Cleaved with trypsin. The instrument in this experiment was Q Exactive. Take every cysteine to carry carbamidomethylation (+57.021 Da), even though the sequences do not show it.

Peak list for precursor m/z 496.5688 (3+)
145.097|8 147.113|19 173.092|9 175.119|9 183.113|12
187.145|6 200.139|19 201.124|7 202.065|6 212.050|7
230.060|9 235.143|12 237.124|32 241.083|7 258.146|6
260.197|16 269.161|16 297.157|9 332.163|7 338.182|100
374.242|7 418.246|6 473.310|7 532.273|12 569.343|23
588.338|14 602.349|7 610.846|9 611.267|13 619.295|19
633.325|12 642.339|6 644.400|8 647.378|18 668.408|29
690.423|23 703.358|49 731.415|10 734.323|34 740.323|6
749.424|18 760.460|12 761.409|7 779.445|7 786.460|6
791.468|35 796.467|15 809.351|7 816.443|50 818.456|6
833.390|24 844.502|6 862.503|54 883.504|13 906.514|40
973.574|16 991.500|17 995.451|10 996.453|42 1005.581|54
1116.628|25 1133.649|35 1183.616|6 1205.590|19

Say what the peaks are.
175.119 [y1 +R], 619.295 [y5], 734.323 [y6 +D], 833.390 [y7 +V], 996.453 [y8 +Y], 237.124 [a2]

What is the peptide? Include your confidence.
  TYQVYVDSYHGR (0.99)
Likely also present: KAFAIAEIK (2+, m/z 495.80): 147.113 [y1], 200.139 [b2], 260.197 [y2], 418.246 [b4], 644.400 [y6], 731.415 [b7], 791.468 [y7], 862.503 [y8]